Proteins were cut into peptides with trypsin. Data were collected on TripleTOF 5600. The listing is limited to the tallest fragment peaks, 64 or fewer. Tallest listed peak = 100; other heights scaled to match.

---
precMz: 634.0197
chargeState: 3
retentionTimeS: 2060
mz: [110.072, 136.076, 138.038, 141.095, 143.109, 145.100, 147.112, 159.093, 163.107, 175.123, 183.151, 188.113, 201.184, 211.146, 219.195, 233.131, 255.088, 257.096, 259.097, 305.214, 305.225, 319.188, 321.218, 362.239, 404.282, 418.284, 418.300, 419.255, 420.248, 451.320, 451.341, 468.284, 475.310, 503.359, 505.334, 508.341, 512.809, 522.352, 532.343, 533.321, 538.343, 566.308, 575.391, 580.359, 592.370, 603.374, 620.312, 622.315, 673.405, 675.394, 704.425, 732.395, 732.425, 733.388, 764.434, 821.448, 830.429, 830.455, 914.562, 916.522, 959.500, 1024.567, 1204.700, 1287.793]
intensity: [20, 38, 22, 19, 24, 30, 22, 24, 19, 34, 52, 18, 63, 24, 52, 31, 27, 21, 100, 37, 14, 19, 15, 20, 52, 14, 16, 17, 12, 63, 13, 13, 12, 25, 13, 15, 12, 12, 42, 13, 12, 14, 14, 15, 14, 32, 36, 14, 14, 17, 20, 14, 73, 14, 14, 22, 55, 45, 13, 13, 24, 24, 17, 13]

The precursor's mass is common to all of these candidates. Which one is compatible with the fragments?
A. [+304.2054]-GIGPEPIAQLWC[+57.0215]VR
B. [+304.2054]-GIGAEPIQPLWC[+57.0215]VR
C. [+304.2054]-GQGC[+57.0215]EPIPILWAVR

B: [+304.2054]-GIGAEPIQPLWC[+57.0215]VR. Matched ions (b and y): 4 for A, 7 for B and 1 for C.

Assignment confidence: near certain, 99%
What each peak is:
  159.093 immonium W
  175.123 y1
  305.214 intact tag
  362.239 b1
  475.310 b2
  532.343 b3
  603.374 b4
  620.312 y4
  704.425 a5
  732.425 b5
  733.388 y5
  830.429 y6